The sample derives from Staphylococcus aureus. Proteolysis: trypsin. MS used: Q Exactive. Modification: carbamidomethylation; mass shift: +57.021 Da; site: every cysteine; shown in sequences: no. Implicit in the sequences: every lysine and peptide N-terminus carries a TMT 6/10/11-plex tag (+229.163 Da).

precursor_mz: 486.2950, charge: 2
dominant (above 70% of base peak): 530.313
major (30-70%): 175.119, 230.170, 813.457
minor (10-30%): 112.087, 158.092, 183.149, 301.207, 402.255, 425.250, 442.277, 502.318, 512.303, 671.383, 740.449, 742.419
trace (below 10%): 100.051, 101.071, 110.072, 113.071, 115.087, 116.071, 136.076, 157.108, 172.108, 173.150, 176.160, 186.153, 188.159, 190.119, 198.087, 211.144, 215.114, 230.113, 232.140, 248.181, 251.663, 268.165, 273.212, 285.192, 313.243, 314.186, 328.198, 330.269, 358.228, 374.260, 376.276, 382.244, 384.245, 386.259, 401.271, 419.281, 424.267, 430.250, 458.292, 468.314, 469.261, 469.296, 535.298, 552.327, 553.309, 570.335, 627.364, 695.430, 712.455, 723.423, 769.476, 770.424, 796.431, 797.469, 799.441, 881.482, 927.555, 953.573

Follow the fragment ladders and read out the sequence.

The precursor is at m/z 486.2950, its charge is 2+, and its neutral mass is 970.575 Da.

Series: y; read from: C-terminus; start: water plus a proton (19.018):
y1 175.119: +156.101 = R
y2 232.140: +57.021 = G
y4 442.277: +210.137 = a gap (could be L/I + P, in either order)
y5 570.335: +128.058 = Q
y6 671.383: +101.048 = T
Subtracting the last y ion from MH+: 300.20 = A with the terminal +229.16

The b series is read from the N-terminus and starts from a proton (1.007):
b1 301.207: +300.200 = A with the terminal +229.16
b2 402.255: +101.048 = T
b3 530.313: +128.058 = Q
b4 627.364: +97.051 = P
b5 740.449: +113.085 = L/I
b6 797.469: +57.020 = G
From the last b ion to the whole peptide (MH+, less water): 156.10 = R

Matched peptide: ATQPLGR. Calculated mass: 970.576 Da. The ladders do not distinguish L from I.

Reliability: secure
Peak identities:
530.313 → b3
230.170 → whole tag
175.119 → y1
425.250 → y4-NH3
402.255 → b2
442.277 → y4
671.383 → y6
740.449 → b5
158.092 → y1-NH3
512.303 → b3-H2O
301.207 → b1
183.149 → int. PL-CO
112.087 → imm R-NH3
502.318 → a3
215.114 → y2-NH3
273.212 → a1
712.455 → a5
211.144 → int. PL
232.140 → y2
797.469 → b6
627.364 → b4
570.335 → y5
328.198 → y3-NH3
268.165 → int. PLG
384.245 → b2-H2O
374.260 → a2
230.113 → int. TQ
553.309 → y5-NH3
101.071 → imm Q
157.108 → y1-H2O
723.423 → b5-NH3
424.267 → y4-H2O
769.476 → a6